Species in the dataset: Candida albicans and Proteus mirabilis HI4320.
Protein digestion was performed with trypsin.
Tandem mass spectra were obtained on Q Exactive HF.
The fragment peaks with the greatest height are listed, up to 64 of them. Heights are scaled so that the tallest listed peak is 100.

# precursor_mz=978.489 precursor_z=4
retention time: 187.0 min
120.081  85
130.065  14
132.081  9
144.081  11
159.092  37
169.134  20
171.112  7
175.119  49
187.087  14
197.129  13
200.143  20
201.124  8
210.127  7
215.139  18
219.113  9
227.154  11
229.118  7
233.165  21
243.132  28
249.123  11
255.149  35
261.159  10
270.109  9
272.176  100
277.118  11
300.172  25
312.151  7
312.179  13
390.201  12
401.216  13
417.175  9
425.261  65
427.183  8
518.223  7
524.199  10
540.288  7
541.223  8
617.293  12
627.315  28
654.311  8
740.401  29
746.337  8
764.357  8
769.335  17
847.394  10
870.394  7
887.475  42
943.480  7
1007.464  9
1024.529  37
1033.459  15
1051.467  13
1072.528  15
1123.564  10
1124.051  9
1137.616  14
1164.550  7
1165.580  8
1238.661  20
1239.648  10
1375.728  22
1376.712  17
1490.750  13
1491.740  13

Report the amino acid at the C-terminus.
Arginine [R].

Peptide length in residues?
Number of residues: 33.

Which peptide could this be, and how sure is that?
{"WITTDFAESLLEFITPVDDNIDHTLHFLSDLHR": 0.99}

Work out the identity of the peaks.
175.12: y1+
312.18: y2+
425.26: y3+
540.29: y4+
627.32: y5+
740.40: y6+
887.48: y7+
1024.53: y8+
1137.62: y9+
1238.66: y10+
1375.73: y11+
1490.75: y12+
1072.53: y18++
300.17: b2+
401.22: b3+
617.29: b5+
764.36: b6+
1051.47: b9+
1164.55: b10+
746.34: b6-H2O+
1033.46: b9-H2O+
272.18: a2+
169.13: int. PV-CO
197.13: int. PV
201.12: int. SL
215.14: int. IT
219.11: int. FA
229.12: int. ID
233.17: int. FI-CO
243.13: int. LE
249.12: int. EF-CO
261.16: int. FI
277.12: int. EF
390.20: int. LEF
427.18: int. PVDD
541.22: int. PVDDN
654.31: int. PVDDNI
120.08: F immonium
159.09: W immonium
1491.74: y12+ iso1

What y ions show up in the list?
y1, y2, y3, y4, y5, y6, y7, y8, y9, y10, y11, y12 and y18.

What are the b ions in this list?
b2, b3, b5, b6, b9 and b10.

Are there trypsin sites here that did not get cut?
No missed cleavages.